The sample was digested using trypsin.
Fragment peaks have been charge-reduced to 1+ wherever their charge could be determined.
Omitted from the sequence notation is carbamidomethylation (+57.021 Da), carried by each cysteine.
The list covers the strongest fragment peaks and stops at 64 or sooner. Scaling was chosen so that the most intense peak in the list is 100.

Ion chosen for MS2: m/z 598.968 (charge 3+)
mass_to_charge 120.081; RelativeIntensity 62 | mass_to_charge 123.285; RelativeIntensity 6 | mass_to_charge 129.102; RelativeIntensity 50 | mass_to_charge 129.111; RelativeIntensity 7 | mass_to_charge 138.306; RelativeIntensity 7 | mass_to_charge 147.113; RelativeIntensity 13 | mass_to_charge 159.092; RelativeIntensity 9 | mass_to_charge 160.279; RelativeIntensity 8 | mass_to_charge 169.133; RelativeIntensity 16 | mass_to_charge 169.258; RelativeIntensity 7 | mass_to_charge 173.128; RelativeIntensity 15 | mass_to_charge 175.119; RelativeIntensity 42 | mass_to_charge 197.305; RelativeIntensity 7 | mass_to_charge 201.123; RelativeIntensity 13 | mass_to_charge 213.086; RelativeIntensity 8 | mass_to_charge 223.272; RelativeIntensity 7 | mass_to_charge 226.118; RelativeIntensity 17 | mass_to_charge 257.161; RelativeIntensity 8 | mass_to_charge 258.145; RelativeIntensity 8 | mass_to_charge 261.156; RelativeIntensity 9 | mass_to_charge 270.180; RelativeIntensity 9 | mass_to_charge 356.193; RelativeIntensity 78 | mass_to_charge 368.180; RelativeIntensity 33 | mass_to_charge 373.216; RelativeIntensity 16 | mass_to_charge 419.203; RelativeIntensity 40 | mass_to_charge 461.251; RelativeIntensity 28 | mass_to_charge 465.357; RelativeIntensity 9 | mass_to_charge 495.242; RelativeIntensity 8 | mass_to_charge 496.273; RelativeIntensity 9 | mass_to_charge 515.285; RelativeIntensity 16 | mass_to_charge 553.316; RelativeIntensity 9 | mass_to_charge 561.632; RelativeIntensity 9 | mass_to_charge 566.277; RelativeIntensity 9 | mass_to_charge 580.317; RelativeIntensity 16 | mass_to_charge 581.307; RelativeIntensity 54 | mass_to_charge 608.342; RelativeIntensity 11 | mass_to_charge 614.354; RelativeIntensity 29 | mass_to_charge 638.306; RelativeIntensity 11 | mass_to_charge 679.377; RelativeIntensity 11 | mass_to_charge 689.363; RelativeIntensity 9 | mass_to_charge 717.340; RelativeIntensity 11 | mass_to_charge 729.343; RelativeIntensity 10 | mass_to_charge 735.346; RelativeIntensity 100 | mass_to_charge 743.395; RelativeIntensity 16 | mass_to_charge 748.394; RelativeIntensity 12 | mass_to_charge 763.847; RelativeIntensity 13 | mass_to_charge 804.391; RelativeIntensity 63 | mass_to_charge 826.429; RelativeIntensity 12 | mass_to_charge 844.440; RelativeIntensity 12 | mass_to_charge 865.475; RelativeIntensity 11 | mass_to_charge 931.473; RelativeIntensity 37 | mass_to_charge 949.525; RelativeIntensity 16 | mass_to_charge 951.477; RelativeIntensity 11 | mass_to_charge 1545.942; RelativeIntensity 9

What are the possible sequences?
  KVTEGVETFDDIWQK, almost certain, 99%

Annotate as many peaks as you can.
imm F = 120.081; y1-18 = 129.102; y1 = 147.113; imm W = 159.092; y2-18 = 257.161; b5^2 = 258.145; y3 = 461.251; b5 = 515.285; b6 = 614.354; y5 = 689.363; b7 = 743.395; y6 = 804.391; b8-18 = 826.429; b8 = 844.440

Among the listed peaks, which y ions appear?
y1, y3, y5 and y6.

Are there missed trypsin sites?
Missed cleavage count: 1; located after K1.